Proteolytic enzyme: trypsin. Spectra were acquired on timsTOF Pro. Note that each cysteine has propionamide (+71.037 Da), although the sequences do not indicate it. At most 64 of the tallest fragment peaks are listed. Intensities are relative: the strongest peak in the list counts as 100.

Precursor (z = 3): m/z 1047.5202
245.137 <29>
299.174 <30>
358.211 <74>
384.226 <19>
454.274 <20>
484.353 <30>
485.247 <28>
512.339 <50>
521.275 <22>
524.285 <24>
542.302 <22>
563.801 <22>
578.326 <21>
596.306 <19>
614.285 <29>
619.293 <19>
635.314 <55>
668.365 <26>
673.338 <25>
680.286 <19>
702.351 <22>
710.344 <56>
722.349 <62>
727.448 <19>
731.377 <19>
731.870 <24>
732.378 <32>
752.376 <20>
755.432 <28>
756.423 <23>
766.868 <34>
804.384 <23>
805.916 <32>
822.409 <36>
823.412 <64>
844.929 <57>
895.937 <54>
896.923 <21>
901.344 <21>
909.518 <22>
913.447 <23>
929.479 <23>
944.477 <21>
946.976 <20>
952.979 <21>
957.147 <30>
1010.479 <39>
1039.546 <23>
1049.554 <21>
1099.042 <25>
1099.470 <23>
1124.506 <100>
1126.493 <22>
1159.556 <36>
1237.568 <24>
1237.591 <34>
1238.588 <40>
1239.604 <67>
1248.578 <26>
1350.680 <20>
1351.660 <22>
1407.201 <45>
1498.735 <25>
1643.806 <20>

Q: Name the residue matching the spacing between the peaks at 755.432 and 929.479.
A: The peaks are 174.047 apart, matching cysteine (C) with propionamide with residue mass 174.046.

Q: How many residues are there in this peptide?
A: Number of residues: 26.

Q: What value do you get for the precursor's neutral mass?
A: That works out to 3139.539 Da: (m/z − 1.00728) × 3.

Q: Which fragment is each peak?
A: 358.211 (y3), 521.275 (y4), 635.314 (y5), 722.349 (y6), 1124.506 (y9), 1237.591 (y10), 619.293 (y10²⁺), 1350.680 (y11), 805.916 (y13²⁺), 512.339 (b5), 755.432 (b7), 929.479 (b8), 1159.556 (b10), 1643.806 (b14), 484.353 (a5), 299.174 (internal ALN), 1238.588 (y10 isotope)

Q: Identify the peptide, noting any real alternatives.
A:
1. LLTALNECTEWGQIFILDCLSNYNPK - 99%

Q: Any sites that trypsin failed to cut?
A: Count: 0.

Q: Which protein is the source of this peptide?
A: AP-2 complex subunit beta (AP2B1, P63010), residues 207 to 232.

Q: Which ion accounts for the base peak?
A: m/z 1124.506 corresponds to y9, i.e. the last 9 residues (DCLSNYNPK), charge 1+.

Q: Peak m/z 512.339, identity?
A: That peak, m/z 512.339, is b5: the first 5 residues (LLTAL), charge 1+.